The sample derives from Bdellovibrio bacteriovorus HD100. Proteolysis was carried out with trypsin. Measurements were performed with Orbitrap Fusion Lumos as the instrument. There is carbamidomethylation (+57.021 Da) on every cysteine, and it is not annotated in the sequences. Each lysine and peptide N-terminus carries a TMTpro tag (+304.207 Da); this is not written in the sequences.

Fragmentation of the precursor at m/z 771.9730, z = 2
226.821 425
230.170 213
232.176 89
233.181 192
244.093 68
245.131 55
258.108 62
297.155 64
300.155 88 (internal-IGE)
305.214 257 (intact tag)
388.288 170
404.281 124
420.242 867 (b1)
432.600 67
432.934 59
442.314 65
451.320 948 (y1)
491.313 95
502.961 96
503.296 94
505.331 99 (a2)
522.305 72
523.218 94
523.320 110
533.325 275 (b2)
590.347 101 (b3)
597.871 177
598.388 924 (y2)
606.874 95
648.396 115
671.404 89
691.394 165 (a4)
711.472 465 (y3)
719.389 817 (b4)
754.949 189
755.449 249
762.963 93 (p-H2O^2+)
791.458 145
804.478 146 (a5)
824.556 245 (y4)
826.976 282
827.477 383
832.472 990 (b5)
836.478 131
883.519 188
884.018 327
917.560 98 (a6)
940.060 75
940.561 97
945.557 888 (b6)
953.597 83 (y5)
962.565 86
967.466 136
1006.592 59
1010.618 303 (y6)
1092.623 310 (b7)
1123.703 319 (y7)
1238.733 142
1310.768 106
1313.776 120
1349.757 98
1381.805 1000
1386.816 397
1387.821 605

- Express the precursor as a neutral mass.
  In daltons, 1541.931, from (m/z − 1.00728) × 2.

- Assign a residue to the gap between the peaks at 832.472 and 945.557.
  The difference is 113.085, which corresponds to leucine or isoleucine (L/I), residue mass 113.084.

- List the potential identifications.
  #1 DIGELIFK (90%)
#2 DLGELIFK (5%)
These differ only by I and L, which have the same mass.

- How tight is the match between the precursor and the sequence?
  Taking 771.9730 as the calculated m/z, the error equals 0.0 ppm.

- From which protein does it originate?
  Uncharacterized protein (Bd2306, Q6MKS7), residues 121 to 128.

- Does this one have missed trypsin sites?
  The peptide contains none.